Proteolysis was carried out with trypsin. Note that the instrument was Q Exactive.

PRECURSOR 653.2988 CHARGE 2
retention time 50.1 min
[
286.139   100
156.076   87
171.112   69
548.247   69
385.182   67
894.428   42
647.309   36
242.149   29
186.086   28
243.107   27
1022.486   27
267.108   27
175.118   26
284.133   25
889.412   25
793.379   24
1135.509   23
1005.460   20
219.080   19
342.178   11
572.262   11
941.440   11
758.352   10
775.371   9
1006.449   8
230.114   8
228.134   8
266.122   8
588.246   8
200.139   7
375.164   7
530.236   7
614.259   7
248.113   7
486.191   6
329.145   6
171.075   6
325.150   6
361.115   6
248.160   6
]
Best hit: VADMNQVYTQH
Confidence: 99%
Modified residues: none | Calculated mass: 1304.5819 Da | Matched intensity: 65% | Bond coverage: 9 of 10 | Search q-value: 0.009 | Cleavage: one end was not made by the enzyme | Order taken from the database: V1-A2
Peak annotations:
* 156.08 = y1
* 171.11 = b2
* 200.14 = int. QV-CO
* 228.13 = int. QV
* 230.11 = int. TQ
* 243.11 = int. NQ
* 266.12 = y2-H2O
* 267.11 = y2-NH3
* 284.13 = y2
* 286.14 = b3
* 342.18 = int. NQV
* 361.12 = int. DMN
* 385.18 = y3
* 530.24 = y4-H2O
* 548.25 = y4
* 647.31 = y5
* 758.35 = b7
* 775.37 = y6
* 889.41 = y7